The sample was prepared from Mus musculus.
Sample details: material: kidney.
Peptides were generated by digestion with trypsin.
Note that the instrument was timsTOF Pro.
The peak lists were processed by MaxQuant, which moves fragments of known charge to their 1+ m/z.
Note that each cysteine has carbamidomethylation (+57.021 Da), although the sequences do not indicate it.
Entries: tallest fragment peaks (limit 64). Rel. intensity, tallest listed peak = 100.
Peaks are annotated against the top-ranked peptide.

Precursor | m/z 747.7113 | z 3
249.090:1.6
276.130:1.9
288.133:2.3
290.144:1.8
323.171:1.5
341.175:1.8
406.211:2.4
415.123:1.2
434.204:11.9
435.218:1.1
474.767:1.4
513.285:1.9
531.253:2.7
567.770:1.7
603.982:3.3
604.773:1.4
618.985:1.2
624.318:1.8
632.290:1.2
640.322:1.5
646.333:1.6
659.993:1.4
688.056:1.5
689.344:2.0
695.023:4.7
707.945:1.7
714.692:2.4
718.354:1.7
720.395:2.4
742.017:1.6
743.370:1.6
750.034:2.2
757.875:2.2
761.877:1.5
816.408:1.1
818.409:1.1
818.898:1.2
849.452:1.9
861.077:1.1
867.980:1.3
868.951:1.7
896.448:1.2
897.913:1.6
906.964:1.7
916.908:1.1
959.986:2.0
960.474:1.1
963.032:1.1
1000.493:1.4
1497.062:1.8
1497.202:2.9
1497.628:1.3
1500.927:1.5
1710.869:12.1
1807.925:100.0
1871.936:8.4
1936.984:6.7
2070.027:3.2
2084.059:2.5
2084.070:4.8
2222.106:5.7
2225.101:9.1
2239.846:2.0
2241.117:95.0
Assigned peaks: 757.875 -> y11++; 1710.869 -> y13; 1807.925 -> y14; 695.023 -> y16+++; 434.204 -> b4; 531.253 -> b5; 959.986 -> y15-NH3++; 288.133 -> b3-H2O; 406.211 -> a4; 2241.117 -> p; 323.171 -> QPP internal
ID: ASFQPPVCNKLMHQEQLK(+86.04)
P(correct): 0.20
Alternatives: ASFQPPVCNK(+86.04)LMHQEQLK (confidence 0.15)
Too few site-determining ions to place the modification firmly.
Observed mass: 2240.112 Da